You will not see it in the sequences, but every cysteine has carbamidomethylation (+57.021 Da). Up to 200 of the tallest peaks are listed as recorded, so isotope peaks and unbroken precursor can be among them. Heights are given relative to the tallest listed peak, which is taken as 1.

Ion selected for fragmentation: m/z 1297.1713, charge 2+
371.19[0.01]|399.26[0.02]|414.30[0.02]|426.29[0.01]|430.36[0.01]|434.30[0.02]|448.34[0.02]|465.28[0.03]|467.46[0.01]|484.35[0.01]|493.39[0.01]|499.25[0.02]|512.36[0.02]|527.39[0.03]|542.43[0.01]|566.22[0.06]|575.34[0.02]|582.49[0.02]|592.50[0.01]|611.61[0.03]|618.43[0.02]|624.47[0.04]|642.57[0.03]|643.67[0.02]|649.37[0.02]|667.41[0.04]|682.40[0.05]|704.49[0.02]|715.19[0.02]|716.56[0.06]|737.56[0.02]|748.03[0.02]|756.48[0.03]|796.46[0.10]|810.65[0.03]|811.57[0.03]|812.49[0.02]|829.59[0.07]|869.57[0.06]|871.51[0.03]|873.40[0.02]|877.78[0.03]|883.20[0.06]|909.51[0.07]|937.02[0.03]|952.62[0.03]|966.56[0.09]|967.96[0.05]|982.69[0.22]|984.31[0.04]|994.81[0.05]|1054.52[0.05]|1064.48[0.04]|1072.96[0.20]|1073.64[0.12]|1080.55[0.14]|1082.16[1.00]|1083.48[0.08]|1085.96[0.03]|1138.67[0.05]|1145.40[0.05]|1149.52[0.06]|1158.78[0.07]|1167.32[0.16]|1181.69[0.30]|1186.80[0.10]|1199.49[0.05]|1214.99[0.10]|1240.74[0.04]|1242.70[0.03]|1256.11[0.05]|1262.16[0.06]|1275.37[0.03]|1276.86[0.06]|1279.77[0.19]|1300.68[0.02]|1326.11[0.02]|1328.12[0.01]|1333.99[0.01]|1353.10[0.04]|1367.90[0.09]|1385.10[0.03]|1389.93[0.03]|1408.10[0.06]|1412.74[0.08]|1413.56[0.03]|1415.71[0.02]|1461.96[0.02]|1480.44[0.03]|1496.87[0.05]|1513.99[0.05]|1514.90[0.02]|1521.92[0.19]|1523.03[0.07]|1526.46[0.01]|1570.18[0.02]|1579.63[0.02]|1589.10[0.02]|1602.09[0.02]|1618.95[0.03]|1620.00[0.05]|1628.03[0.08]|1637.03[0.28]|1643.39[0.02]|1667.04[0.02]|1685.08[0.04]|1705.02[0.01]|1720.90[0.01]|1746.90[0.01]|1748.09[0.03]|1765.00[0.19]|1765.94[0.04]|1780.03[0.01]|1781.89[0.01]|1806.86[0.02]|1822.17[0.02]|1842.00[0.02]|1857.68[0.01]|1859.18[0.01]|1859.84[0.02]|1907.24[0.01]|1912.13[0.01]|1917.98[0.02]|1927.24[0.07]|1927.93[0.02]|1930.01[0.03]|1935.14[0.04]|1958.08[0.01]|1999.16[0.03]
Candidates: {"LFGIPMGIKDNIITNGLETTCASK": "near certain"}
PTMs: only the fixed ones; Theoretical neutral mass: 2592.3291 Da; Precursor error: -0.4 ppm; Protein's organism: Staphylococcus aureus; Neutral mass: 2592.328 Da; Residues the ladder does not order: P5-M6, C21-K24
Ion assignments: 465.28 y(4)+, 667.41 y(6)+, 796.46 y(7)+, 909.51 y(8)+, 966.56 y(9)+, 1080.55 y(10)+, 1181.69 y(11)+, 704.49 y(13)++, 1521.92 y(14)+, 1637.03 y(15)+, 1765.00 y(16)+, 883.20 y(16)++, 1935.14 y(18)+, 1082.16 y(20)++, 1138.67 y(21)++, 1167.32 y(22)++, 1240.74 y(23)++, 716.56 b(7)+, 829.59 b(8)+, 1186.80 b(11)+, 1513.99 b(14)+, 1628.03 b(15)+, 1685.08 b(16)+, 1927.24 b(18)+, 649.37 y(6)-H2O+, 1618.95 y(15)-H2O+, 811.57 b(8)-H2O+, 1496.87 b(14)-NH3+, 1667.04 b(16)-H2O+, 1158.78 a(11)+, 812.49 b(8)-H2O+ 13C, 1514.90 b(14)+ 13C, 1523.03 y(14)+ 13C, 1765.94 y(16)+ 13C

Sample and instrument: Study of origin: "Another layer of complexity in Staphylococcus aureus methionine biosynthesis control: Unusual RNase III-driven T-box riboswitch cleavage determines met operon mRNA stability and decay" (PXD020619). Species of origin: Staphylococcus aureus subsp. aureus str. Newman. enzyme=trypsin. Expect fragment mass errors of up to 0.5 m/z.